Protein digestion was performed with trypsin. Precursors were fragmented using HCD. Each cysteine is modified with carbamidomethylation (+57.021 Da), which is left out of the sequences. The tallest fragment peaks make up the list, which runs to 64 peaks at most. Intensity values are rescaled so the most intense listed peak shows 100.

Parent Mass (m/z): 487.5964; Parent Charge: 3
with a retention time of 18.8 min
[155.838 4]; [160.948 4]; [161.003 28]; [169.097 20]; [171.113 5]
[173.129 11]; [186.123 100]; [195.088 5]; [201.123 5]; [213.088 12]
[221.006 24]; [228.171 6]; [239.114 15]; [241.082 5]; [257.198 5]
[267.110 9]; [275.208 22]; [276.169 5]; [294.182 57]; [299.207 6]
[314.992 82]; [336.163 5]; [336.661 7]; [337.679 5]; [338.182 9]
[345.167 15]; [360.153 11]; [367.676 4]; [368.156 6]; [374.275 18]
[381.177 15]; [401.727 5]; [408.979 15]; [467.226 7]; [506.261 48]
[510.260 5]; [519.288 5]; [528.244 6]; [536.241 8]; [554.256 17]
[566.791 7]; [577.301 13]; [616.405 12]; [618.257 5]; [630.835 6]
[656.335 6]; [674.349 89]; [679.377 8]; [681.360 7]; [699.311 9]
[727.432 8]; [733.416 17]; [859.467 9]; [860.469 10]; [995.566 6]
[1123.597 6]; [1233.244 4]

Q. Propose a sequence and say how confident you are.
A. VTHESYQELVKK
Confidence: very strong

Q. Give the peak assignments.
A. 275.208 -> y2 | 374.275 -> y3 | 616.405 -> y5 | 1123.597 -> y9 | 630.835 -> y10^2 | 681.360 -> y11^2 | 201.123 -> b2 | 338.182 -> b3 | 467.226 -> b4 | 554.256 -> b5 | 257.198 -> y2-H2O | 727.432 -> y6-NH3 | 536.241 -> b5-H2O | 699.311 -> b6-H2O | 173.129 -> a2

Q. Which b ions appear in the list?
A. b2, b3, b4 and b5.